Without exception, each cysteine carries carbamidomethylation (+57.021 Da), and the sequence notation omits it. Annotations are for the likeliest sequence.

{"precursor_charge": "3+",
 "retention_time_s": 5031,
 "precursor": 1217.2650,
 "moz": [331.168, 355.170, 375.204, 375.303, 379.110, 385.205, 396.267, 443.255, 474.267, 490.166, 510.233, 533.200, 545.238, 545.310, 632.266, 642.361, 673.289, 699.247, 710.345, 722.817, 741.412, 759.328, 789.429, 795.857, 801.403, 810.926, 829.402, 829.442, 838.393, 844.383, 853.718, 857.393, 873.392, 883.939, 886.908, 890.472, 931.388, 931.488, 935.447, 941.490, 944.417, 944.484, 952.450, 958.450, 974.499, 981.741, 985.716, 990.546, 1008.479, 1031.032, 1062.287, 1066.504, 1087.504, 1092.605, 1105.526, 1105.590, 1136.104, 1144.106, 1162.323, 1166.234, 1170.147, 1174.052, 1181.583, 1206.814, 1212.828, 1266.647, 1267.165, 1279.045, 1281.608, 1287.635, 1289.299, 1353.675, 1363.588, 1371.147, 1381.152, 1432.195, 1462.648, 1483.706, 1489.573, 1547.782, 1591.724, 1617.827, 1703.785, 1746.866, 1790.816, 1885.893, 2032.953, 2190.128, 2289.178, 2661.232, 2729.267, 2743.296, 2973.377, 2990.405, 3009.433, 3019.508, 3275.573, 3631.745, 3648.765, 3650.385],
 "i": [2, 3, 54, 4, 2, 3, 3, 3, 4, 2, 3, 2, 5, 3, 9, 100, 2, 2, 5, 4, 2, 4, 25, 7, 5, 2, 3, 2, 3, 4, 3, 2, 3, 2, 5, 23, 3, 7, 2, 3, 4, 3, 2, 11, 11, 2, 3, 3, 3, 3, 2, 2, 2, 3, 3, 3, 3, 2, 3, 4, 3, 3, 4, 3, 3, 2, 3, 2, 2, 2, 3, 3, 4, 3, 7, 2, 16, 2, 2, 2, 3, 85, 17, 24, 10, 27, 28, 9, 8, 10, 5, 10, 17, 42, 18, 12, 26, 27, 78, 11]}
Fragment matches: 375.20: y3, 474.27: y4, 545.31: y5, 642.36: y6, 789.43: y7, 890.47: y8, 1617.83: y15, 1746.87: y16, 1144.11: y21 2+, 1266.65: y24 2+, 1353.68: y26 2+, 385.21: b4, 545.24: b5, 632.27: b6, 873.39: b9, 944.42: b10, 1363.59: b15, 1462.65: b16, 1703.79: b18, 1790.82: b19, 2032.95: b21, 2661.23: b27, 3275.57: b33, 1885.89: b20-H2O, 2743.30: b28-NH3, 2990.41: b30-H2O
Assignment: VDGLCSPGSASSSSAVQISLEPQSSQTVTFPAVPMK
Confidence in the match: 99%
Alternative assignments: nothing close
Formula: C155H253N41O56S2
Calculated mass: 3648.7651 Da
Bond coverage: 19 of 35
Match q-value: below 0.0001

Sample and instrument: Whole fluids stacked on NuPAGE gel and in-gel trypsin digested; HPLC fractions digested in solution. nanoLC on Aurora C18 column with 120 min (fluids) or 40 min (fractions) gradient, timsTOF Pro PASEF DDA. The enzyme used for digestion was trypsin. The mass spectrometer was timsTOF Pro.